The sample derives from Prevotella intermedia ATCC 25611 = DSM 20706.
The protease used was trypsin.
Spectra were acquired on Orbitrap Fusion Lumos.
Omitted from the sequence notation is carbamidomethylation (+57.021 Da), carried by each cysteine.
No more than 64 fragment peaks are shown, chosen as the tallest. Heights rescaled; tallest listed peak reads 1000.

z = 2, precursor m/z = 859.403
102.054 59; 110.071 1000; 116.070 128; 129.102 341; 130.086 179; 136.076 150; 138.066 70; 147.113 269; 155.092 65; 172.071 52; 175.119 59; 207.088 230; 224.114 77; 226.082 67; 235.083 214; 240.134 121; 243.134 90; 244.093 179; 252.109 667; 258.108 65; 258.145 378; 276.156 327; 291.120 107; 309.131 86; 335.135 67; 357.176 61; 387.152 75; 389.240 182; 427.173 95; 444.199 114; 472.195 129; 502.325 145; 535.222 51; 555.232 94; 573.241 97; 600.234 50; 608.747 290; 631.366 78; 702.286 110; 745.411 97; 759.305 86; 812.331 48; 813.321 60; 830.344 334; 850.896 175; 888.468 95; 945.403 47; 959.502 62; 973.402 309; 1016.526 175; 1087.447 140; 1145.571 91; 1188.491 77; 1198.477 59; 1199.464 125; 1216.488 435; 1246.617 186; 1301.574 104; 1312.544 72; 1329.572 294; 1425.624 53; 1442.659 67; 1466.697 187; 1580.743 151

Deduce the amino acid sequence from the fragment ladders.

In neutral form, the 2+ precursor at m/z 859.403 has a mass of 1716.791 Da.

Here is the y series, read from the C-terminus and starting from water plus a proton (19.018):
y1 147.113: +128.095 = K
y2 276.156: +129.043 = E
y3 389.240: +113.084 = L/I
y4 502.325: +113.085 = L/I
y5 631.366: +129.041 = E
y6 745.411: +114.045 = N
y7 888.468: +143.057 = E(+14.02)
y8 959.502: +71.034 = A
y9 1016.526: +57.024 = G
y10 1145.571: +129.045 = E
y11 1246.617: +101.046 = T
y13 1466.697: +220.080 = a gap that may be G + Y (this step gives no order)
y14 1580.743: +114.046 = N
Beyond the last y ion, up to the whole peptide (MH+): 137.06 = H

b ladder as read from the N-terminus, with a proton (1.007) as the base:
b2 252.109: +251.102 = a gap that may be H + N (this step gives no order)
b3 309.131: +57.022 = G
b4 472.195: +163.064 = Y
b5 573.241: +101.046 = T
b6 702.286: +129.045 = E
b7 759.305: +57.019 = G
b8 830.344: +71.039 = A
b9 973.402: +143.058 = E(+14.02)
b10 1087.447: +114.045 = N
b11 1216.488: +129.041 = E
b12 1329.572: +113.084 = L/I
b13 1442.659: +113.087 = L/I
Final b -> MH+ less water: 257.13 = a gap that may be A + W, or E + K, or R + T (this step gives no order)

Sequence matched: HNGYTEGAE[Methyl]NELIEK (theoretical mass 1716.795 Da). Caveat: nothing in these steps tells L from I.

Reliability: good, 90%
Marked peaks:
110.071,H immonium
252.109,b(2)+
1216.488,b(11)+
258.145,y(2)-H2O+
129.102,y(1)-H2O+
830.344,b(8)+
276.156,y(2)+
973.402,b(9)+
1329.572,b(12)+
608.747,b(11)++
147.113,y(1)+
235.083,b(2)-NH3+
1466.697,y(13)+
1246.617,y(11)+
389.240,y(3)+
130.086,y(1)-NH3+
244.093,internal NE
850.896,p-NH3++
1016.526,y(9)+
1580.743,y(14)+
136.076,Y immonium
502.325,y(4)+
1087.447,b(10)+
472.195,b(4)+
1199.464,b(11)-NH3+
444.199,a(4)+
702.286,b(6)+
291.120,b(3)-H2O+
1301.574,a(12)+
745.411,y(6)+
573.241,b(5)+
888.468,y(7)+
555.232,b(5)-H2O+
1145.571,y(10)+
243.134,internal EL
759.305,b(7)+
309.131,b(3)+
631.366,y(5)+
1188.491,a(11)+
224.114,a(2)+
387.152,internal E[Methyl]NE
1312.544,b(12)-NH3+
1442.659,b(13)+
335.135,internal NGY
226.082,internal NE-H2O
258.108,internal E[Methyl]N
959.502,y(8)+
357.176,internal NEL
813.321,b(8)-NH3+
102.054,E immonium
1198.477,b(11)-H2O+
1425.624,b(13)-NH3+
172.071,internal NG
535.222,b(10)-H2O++
600.234,b(11)-NH3++
812.331,b(8)-H2O+
945.403,a(9)+